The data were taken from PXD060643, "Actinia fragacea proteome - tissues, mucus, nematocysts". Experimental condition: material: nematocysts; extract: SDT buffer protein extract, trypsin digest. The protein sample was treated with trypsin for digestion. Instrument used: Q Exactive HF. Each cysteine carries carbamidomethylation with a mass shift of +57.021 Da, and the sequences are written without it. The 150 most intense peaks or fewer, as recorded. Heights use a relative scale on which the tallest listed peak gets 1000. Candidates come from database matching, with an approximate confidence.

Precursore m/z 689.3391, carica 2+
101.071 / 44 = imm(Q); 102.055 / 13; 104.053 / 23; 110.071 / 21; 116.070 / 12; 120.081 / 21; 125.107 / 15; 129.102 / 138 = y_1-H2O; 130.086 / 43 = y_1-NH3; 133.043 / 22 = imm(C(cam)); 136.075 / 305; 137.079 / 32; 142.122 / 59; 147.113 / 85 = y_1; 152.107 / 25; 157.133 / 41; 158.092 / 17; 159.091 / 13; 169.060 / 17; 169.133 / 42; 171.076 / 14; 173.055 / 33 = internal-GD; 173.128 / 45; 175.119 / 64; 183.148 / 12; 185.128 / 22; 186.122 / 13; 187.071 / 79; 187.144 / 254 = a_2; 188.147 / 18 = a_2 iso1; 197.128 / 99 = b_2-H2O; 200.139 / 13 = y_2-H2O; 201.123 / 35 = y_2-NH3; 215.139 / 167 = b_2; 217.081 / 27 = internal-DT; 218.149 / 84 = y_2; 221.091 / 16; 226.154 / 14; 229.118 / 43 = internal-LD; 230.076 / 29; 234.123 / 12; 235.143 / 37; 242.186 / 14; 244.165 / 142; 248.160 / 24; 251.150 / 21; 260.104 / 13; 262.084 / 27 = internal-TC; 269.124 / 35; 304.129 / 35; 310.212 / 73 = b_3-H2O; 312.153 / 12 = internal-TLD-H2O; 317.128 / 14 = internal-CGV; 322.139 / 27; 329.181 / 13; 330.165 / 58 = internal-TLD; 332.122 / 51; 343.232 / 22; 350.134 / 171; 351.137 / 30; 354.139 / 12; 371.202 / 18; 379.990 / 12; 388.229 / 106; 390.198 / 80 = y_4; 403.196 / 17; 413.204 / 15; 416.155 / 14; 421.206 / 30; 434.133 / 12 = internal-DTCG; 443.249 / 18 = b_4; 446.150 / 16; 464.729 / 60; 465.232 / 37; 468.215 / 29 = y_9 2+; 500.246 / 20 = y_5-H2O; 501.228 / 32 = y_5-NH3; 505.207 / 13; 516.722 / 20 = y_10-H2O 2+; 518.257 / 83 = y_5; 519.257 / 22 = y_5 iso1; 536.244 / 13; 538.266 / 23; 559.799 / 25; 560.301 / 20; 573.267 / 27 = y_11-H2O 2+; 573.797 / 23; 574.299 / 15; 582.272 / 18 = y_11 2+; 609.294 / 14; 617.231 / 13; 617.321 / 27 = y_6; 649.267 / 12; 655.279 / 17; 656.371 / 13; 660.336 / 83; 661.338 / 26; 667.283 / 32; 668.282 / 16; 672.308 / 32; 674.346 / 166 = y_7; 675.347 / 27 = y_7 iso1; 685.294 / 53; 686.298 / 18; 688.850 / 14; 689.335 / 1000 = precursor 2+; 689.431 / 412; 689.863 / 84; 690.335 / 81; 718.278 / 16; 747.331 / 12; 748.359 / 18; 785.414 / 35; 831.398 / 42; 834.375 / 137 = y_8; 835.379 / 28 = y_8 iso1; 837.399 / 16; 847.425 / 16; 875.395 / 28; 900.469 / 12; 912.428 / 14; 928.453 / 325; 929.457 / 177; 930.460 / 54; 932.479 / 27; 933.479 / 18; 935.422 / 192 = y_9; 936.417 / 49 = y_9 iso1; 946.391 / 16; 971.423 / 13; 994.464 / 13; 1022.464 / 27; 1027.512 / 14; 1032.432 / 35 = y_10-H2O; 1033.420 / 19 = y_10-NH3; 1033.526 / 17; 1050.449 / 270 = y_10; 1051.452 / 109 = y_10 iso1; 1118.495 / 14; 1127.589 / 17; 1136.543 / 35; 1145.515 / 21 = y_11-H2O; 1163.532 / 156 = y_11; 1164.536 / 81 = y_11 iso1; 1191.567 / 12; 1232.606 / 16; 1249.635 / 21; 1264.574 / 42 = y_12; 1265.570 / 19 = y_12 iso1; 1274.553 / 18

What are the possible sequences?
* LTLDTCGVQGDAK (near certain)
Further peaks fit a co-eluting peptide: EGYVPGNPSTMPK/2 at m/z 688.83, with 187.071 b_2, 244.165 y_2, 350.134 b_3, 660.336 y_6, 831.398 y_8, 928.453 y_9